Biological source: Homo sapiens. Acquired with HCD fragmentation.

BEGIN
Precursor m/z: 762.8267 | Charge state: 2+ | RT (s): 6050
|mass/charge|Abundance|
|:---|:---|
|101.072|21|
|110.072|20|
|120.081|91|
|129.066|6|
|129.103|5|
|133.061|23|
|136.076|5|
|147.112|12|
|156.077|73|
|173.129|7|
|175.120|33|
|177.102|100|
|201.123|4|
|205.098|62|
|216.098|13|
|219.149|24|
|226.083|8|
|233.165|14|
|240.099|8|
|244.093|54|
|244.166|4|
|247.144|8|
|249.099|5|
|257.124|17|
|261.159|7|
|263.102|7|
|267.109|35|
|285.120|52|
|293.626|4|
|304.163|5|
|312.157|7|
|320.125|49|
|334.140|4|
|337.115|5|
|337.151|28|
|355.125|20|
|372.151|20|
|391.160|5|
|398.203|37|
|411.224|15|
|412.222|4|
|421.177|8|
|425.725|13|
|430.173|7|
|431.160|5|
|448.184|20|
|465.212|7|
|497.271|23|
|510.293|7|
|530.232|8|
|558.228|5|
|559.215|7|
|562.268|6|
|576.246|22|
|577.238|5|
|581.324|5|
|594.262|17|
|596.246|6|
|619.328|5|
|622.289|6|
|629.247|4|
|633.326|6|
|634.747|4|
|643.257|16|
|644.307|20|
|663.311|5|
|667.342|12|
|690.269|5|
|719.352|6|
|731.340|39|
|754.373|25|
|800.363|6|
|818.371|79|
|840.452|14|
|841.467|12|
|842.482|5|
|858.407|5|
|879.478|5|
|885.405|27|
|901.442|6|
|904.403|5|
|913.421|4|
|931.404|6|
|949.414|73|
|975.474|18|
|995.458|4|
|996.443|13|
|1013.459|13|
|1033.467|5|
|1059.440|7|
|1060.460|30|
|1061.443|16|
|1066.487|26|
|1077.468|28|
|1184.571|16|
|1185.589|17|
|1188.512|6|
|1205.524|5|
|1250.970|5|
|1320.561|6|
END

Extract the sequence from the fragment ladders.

For precursor m/z 762.8267 and charge 2+: neutral mass 1523.639 Da.

y-ion series, C-terminus onward, starting at 19.018 (water plus a proton):
y1 156.077: +137.059 = H
y2 285.120: +129.043 = E
y3 398.203: +113.083 = L/I
y4 497.271: +99.068 = V
y5 644.307: +147.036 = M(+15.99)
y6 731.340: +87.033 = S
y7 818.371: +87.031 = S
y8 949.414: +131.043 = M
y9 1077.468: +128.054 = Q
y10 1205.524: +128.056 = Q
y11 1320.561: +115.037 = D
Gap between the last y ion and the whole peptide (MH+): 204.09 = maybe F + G; order not shown

b ladder as read from the N-terminus, with a proton (1.007) as the base:
b2 205.098: +204.091 = maybe F + G; order not shown
b3 320.125: +115.027 = D
b4 448.184: +128.059 = Q
b5 576.246: +128.062 = Q

Sequence with mass gaps: [gap 204.091]DQQMSSM(+15.99)VLEH. L = Leu or Ile.

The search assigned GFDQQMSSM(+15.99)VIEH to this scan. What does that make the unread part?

GF accounts for the 204.091 gap (calc. 204.090).
Peptide mass: 1523.638 Da (calculated).

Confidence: high
Annotation:
- 156.08: y1
- 285.12: y2
- 398.20: y3
- 497.27: y4
- 644.31: y5
- 731.34: y6
- 818.37: y7
- 949.41: y8
- 1077.47: y9
- 1205.52: y10
- 1320.56: y11
- 205.10: b2
- 320.13: b3
- 448.18: b4
- 576.25: b5
- 267.11: y2-H2O
- 667.34: y6-CH4SO
- 754.37: y7-CH4SO
- 800.36: y7-H2O
- 931.40: y8-H2O
- 530.23: y9-H2O²⁺
- 1188.51: y10-NH3
- 594.26: y10-H2O²⁺
- 430.17: b4-H2O
- 431.16: b4-NH3
- 558.23: b5-H2O
- 559.22: b5-NH3
- 177.10: a2
- 216.10: internal-DQ-CO
- 244.09: internal-DQ
- 257.12: internal-QQ
- 263.10: internal-FD
- 372.15: internal-DQQ
- 391.16: internal-FDQ
- 421.18: internal-SSM(+15.99)V
- 101.07: immonium Q
- 110.07: immonium H
- 120.08: immonium F